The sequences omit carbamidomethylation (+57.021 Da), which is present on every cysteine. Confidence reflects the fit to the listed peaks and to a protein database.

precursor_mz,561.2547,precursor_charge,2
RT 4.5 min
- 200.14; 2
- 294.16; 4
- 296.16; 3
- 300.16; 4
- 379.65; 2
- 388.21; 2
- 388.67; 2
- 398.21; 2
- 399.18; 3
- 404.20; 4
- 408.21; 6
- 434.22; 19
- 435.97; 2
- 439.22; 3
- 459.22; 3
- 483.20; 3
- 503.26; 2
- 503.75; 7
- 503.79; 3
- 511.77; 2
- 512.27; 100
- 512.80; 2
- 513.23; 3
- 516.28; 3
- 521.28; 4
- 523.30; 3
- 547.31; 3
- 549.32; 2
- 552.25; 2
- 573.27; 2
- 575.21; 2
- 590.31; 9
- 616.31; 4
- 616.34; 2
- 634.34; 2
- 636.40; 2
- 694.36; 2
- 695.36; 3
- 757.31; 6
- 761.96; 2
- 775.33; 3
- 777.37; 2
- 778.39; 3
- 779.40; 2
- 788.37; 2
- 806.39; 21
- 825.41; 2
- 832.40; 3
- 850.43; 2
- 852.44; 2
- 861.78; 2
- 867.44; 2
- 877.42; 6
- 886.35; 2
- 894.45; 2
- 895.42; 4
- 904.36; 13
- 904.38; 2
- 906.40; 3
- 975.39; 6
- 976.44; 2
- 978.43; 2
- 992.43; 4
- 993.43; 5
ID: RHNS[Phospho]ISEAK, probability 99%
Modified residues: phosphorylation on S4; Bonds covered: 8 of 8; Species: Homo sapiens
Fragment annotation: b2 294.16, b6-NH3++ 379.65, b3 408.21, y4 434.22, b8-H3PO4++ 439.22, y8++ 483.20, prec-H3PO4++ 512.27, y5 547.31, prec-H2O++ 552.25, b4 575.21, b5-H3PO4 590.31, y6-H3PO4 616.34, b6-H2O 757.31, b6 775.33, b7-H3PO4 806.39, y8-H3PO4 867.44, b8-H3PO4 877.42, b7-H2O 886.35, b7 904.36, b8 975.39

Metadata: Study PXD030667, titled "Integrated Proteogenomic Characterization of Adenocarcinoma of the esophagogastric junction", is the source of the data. Biological source: Homo sapiens. The peptides result from digestion with trypsin. Instrument = autoflex.